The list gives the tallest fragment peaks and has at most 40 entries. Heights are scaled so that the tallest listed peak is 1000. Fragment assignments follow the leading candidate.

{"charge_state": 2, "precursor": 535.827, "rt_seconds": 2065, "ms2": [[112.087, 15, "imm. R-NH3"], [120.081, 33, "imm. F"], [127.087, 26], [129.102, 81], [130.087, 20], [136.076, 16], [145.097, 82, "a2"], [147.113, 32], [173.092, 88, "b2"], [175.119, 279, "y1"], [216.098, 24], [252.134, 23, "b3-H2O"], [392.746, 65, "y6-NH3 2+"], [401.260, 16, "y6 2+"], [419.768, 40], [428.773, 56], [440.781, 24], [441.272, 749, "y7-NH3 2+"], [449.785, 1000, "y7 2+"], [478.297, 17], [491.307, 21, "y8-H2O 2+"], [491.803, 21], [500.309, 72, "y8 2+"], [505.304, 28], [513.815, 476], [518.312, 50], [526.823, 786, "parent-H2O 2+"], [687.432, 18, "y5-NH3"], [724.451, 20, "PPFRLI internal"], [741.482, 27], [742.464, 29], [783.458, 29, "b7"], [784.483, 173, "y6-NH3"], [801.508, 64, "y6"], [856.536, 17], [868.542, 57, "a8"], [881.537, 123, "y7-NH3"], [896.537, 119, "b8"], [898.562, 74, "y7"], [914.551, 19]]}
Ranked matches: {"ATPPFRLIR": "almost certain, 99%"}
Modified residues: none
Molecular formula: C50H83N15O11
Bond coverage: 5 of 8

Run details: The method of fragmentation was HCD. Origin: chemical peptide synthesis.